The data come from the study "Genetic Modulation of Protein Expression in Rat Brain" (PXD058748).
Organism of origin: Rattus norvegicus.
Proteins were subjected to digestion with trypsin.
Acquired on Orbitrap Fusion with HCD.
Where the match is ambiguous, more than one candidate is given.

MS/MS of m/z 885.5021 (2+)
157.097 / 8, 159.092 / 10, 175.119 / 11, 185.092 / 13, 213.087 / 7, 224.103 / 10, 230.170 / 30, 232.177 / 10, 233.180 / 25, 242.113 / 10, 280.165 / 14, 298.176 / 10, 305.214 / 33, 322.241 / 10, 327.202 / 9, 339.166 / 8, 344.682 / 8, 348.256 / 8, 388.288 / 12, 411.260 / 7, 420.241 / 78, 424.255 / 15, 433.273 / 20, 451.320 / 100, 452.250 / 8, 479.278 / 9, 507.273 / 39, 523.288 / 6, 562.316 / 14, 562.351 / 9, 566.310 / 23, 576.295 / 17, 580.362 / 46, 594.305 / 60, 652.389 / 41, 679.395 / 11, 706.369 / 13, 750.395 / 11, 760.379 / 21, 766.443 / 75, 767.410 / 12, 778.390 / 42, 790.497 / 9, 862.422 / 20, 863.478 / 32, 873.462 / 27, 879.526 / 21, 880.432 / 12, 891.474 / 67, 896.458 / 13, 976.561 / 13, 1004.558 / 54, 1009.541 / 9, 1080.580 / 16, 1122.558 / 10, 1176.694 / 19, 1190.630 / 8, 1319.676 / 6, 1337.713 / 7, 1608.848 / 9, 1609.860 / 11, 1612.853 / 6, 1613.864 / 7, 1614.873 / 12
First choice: (tmtpro)-DSSPSLIWEK(tmtpro) 99%
Modified residues: a TMTpro tag on the N-terminus and a TMTpro tag on K10
Theoretical neutral mass: 1768.9856 Da
Bond coverage: 8 of 9
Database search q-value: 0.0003
Protein match: Formin 2 (Fmn2, A0A8I6AUE2)
Location: 1178-1187
Species: Rattus norvegicus
Measured neutral mass: 1768.990 Da
Residues whose order the peaks leave open: P4-S5
Peak labels:
  157.097 int. SP-28
  159.092 immonium W
  185.092 int. SP
  280.165 int. PSL-18
  298.176 int. PSL
  305.214 intact tag
  411.260 int. PSLI
  420.241 b1
  451.320 y1
  479.278 a2
  507.273 b2
  562.351 y2-18
  566.310 a3
  576.295 b3-18
  580.362 y2
  594.305 b3
  750.395 a5
  760.379 b5-18
  766.443 y3
  778.390 b5
  863.478 a6
  873.462 b6-18
  879.526 y4
  891.474 b6
  976.561 a7
  1004.558 b7
  1176.694 y7
  1190.630 b8
  1319.676 b9